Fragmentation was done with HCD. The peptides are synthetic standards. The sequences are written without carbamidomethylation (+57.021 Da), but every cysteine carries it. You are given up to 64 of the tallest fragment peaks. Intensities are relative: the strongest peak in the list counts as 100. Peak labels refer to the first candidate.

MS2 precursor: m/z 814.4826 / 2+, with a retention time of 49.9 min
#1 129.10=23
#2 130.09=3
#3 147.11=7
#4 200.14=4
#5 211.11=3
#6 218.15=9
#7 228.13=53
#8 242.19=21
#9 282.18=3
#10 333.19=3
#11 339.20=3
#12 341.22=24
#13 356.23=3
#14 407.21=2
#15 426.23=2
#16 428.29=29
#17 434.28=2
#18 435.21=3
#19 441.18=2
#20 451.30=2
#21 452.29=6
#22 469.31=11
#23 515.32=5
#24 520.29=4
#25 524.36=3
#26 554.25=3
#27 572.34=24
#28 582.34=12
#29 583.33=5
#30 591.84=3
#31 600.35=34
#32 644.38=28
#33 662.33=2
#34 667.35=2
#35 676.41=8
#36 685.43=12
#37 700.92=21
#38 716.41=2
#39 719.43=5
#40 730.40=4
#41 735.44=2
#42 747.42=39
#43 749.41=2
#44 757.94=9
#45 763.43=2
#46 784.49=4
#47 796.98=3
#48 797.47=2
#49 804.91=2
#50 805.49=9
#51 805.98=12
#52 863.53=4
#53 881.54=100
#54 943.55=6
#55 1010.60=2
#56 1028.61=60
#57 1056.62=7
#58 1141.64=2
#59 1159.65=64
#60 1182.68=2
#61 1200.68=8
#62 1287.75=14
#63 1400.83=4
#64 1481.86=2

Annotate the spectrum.
881.54 = y9+ | 1159.65 = y11+ | 1028.61 = y10+ | 228.13 = b2+ | 747.42 = b6+ | 600.35 = b5+ | 428.29 = y4+ | 644.38 = y12++ | 341.22 = b3+ | 572.34 = y6+ | 129.10 = y1-H2O+ | 242.19 = int LK | 700.92 = y13++ | 1287.75 = y12+ | 685.43 = y7+ | 582.34 = b5-H2O+ | 805.98 = parent-NH3++ | 469.31 = b4+ | 757.94 = y14++ | 218.15 = y2+ | 1200.68 = b11+ | 147.11 = y1+ | 1056.62 = b9+ | 452.29 = b4-NH3+ | 943.55 = b8+ | 719.43 = a6+ | 583.33 = b5-NH3+ | 200.14 = a2+ | 784.49 = y8+ | 863.53 = y9-H2O+ | 520.29 = int LKMF | 730.40 = b6-NH3+ | 1400.83 = y13+ | 282.18 = int PLA | 130.09 = y1-NH3+ | 591.84 = b11-H2O++ | 211.11 = b2-NH3+ | 356.23 = int NLK | 1182.68 = b11-H2O+ | 1141.64 = y11-H2O+ | 407.21 = int KMF | 1010.60 = y10-H2O+ | 1481.86 = b14+ | 451.30 = b4-H2O+

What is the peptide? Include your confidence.
LNLKMFPVIGSPLAK
Confidence: firm
Competing matches: none in contention

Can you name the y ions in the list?
y1, y2, y4, y6, y7, y8, y9, y10, y11, y12, y13 and y14.

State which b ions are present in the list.
b2, b3, b4, b5, b6, b8, b9, b11 and b14.

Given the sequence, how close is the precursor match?
Error -1.5 ppm vs. calculated m/z 814.4838.